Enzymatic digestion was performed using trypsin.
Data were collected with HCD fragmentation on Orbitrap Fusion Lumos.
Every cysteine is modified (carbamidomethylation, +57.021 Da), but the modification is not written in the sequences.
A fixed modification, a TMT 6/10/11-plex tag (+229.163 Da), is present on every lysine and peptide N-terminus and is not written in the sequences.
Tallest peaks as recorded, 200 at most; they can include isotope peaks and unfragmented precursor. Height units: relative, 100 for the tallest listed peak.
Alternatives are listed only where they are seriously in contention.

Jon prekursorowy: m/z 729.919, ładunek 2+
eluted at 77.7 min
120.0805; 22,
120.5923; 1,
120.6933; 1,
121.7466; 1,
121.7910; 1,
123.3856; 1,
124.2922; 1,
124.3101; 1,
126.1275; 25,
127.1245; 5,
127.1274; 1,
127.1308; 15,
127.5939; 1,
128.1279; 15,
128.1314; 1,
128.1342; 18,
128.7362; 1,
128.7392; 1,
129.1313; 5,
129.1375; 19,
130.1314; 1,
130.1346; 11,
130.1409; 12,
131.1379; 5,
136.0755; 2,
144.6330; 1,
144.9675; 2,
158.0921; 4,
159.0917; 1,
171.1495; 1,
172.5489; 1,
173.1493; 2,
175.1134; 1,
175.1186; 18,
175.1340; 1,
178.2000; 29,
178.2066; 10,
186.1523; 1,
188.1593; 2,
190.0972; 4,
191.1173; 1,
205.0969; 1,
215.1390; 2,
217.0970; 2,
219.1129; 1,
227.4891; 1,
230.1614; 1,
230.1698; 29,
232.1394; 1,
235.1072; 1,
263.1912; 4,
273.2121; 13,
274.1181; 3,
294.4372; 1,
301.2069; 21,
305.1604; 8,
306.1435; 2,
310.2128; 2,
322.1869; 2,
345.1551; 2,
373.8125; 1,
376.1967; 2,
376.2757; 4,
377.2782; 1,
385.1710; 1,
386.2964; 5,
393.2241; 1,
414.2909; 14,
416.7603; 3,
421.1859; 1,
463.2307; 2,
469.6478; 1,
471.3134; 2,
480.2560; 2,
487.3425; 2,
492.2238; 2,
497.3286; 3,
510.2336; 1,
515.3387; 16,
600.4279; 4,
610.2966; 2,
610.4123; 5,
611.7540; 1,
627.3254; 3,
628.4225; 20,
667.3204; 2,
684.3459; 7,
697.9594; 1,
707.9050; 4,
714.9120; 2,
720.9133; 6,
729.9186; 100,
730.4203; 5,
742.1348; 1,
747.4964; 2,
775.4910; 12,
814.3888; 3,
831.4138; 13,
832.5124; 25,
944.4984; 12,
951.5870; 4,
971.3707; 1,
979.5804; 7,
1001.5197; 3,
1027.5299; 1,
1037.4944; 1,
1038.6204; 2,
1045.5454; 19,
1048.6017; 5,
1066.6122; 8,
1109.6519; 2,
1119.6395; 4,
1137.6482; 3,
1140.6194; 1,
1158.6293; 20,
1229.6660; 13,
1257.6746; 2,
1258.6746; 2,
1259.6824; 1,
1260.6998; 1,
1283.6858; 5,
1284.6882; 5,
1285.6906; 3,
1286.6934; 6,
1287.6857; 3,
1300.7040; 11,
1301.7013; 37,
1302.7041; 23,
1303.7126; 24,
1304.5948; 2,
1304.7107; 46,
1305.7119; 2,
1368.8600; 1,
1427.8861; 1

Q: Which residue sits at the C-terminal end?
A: Arginine (R)

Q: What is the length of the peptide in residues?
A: Number of residues: 11.

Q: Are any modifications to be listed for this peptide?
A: The answer is no.

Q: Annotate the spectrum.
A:
mz,ion
175.1186,y1
322.1869,y2
393.2241,y3
480.2560,y4
627.3254,y5
684.3459,y6
831.4138,y7
944.4984,y8
1045.5454,y9
1158.6293,y10
301.2069,b1
414.2909,b2
515.3387,b3
628.4225,b4
775.4910,b5
832.5124,b6
979.5804,b7
1066.6122,b8
1137.6482,b9
158.0921,y1-NH3
305.1604,y2-NH3
376.1967,y3-NH3
463.2307,y4-NH3
610.2966,y5-NH3
667.3204,y6-NH3
814.3888,y7-NH3
1027.5299,y9-H2O
1140.6194,y10-H2O
497.3286,b3-H2O
610.4123,b4-H2O
1048.6017,b8-H2O
1119.6395,b9-H2O
273.2121,a1
386.2964,a2
487.3425,a3
600.4279,a4
747.4964,a5
951.5870,a7
1038.6204,a8
1109.6519,a9
720.9133,p-H2O++
729.9186,p++
191.1173,AF-CO internal
205.0969,FG internal
215.1390,LT internal
217.0970,FS-H2O internal
219.1129,AF internal
235.1072,FS internal
306.1435,FSA internal
120.0805,F immonium
230.1698,tag ion
126.1275,reporter
127.1245,reporter
127.1274,reporter
127.1308,reporter
128.1279,reporter
128.1314,reporter
128.1342,reporter
129.1313,reporter
129.1375,reporter
130.1314,reporter
130.1346,reporter
130.1409,reporter
131.1379,reporter
730.4203,p++ 13C

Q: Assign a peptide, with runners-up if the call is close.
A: ALTLFGFSAFR
Certainty: confident, 99%
Competing matches: -

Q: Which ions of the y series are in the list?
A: y1, y2, y3, y4, y5, y6, y7, y8, y9 and y10.